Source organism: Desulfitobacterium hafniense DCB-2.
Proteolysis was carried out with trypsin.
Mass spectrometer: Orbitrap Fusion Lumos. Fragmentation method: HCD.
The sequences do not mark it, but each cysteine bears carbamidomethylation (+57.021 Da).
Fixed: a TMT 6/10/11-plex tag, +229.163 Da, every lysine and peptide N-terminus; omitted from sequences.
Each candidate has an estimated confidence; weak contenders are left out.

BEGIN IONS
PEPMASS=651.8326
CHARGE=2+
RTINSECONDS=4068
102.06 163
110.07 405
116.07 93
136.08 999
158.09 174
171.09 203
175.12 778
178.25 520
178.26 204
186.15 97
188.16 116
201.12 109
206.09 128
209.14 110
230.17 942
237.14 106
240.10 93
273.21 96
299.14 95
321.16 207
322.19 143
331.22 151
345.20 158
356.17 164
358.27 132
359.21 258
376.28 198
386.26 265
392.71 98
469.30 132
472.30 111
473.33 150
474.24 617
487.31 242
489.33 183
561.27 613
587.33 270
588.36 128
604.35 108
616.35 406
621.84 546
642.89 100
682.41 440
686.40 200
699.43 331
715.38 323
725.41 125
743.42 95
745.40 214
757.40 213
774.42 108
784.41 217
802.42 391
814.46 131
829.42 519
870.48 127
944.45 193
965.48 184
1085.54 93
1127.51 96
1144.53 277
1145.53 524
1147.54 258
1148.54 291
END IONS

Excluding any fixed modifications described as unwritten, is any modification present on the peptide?
Nope.

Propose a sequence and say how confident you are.
EDIQSYYR
Assignment confidence: confident

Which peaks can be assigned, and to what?
136.08 is immonium Y | 230.17 is tag ion | 175.12 is y1 | 474.24 is b2 | 829.42 is y6 | 802.42 is b5 | 715.38 is b4 | 587.33 is b3 | 359.21 is b1 | 784.41 is b5-H2O | 321.16 is y2-NH3 | 944.45 is y7 | 965.48 is b6 | 158.09 is y1-NH3 | 102.06 is immonium E | 331.22 is a1 | 774.42 is a5

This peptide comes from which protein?
Transcriptional regulator, XRE family (Dhaf_2097, B8FRZ5), residues 132 to 139.

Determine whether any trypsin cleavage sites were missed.
None were missed.

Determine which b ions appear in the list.
b1, b2, b3, b4, b5 and b6.